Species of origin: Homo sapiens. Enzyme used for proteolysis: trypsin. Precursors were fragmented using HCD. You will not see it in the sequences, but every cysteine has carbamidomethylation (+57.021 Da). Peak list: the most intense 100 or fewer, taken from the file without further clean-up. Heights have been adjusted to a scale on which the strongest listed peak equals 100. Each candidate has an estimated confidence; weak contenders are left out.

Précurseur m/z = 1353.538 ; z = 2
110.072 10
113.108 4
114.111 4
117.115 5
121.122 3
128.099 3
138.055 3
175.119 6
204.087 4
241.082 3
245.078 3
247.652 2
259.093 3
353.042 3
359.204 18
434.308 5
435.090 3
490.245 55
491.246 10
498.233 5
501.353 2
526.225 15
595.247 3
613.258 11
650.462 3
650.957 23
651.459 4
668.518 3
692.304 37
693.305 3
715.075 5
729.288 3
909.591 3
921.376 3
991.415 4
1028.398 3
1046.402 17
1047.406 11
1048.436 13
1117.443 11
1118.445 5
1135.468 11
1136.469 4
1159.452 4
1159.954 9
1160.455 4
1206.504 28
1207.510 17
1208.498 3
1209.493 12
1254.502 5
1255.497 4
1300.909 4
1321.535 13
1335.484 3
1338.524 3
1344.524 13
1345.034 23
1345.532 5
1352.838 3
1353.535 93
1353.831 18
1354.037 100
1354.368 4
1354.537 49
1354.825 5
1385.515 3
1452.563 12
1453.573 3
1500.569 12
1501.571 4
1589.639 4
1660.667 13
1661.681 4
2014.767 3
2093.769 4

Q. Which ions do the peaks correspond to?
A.
110.072	imm. H
175.119	y1
359.204	y3
490.245	y4
491.246	y4 13C
498.233	a5
526.225	b5
595.247	b6-H2O
613.258	b6
692.304	y6
693.305	y6 13C
991.415	y9
1028.398	b11-H2O
1046.402	b11
1047.406	b11 13C
1048.436	y10
1117.443	b12
1118.445	b12 13C
1135.468	y11
1136.469	y11 13C
1159.452	y23 2+
1159.954	y23 2+ 13C
1160.455	y23 2+ 13C2
1206.504	y12
1207.510	y12 13C
1254.502	b13
1255.497	b13 13C
1321.535	y13
1344.524	precursor-H2O 2+
1345.034	precursor-H2O 2+ 13C
1345.532	precursor-H2O 2+ 13C2
1353.535	precursor 2+
1354.037	precursor 2+ 13C
1354.537	precursor 2+ 13C2
1452.563	y14
1453.573	y14 13C
1500.569	b15
1501.571	b15 13C
1589.639	y15
1660.667	y16
1661.681	y16 13C
2014.767	b21

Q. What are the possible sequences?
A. SSDVHSSGSSDAHMDASGPSDSDMPSR
Estimated confidence: very strong, 99%

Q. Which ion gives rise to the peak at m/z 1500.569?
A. m/z 1500.569 = b15; the first 15 residues (SSDVHSSGSSDAHMD), charge 1+.